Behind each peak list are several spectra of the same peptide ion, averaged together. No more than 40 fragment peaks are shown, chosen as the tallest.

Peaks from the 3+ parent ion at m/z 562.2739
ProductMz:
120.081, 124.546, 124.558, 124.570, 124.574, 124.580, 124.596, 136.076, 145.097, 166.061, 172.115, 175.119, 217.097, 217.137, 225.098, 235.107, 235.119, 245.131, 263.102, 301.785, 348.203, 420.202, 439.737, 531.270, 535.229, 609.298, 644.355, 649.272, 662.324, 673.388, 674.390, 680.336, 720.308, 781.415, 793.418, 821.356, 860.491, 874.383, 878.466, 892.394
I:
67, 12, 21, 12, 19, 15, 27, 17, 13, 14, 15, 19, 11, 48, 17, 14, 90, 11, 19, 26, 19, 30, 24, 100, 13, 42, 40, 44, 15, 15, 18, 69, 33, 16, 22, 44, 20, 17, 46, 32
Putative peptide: HSVGLDALATANDMNR - 0.99
Modifications: none
Chemical formula: C68H113N23O25S
Source protein: Sulfite reductase [NADPH] hemoprotein beta-component (cysI, P17846)
Protein positions: 138-153
Protein's organism: Escherichia coli
Ion assignments: 680.336 [b(7)+], 649.272 [y(5)+], 821.356 [y(7)+], 609.298 [b(6)+], 720.308 [y(6)+], 892.394 [y(8)+], 420.202 [y(3)+], 793.418 [b(8)+], 175.119 [y(1)+], 874.383 [y(8)-H2O+], 225.098 [b(2)+], 662.324 [b(7)-H2O+], 535.229 [y(4)+]

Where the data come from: Organism of origin: Escherichia coli. Frag. method: HCD.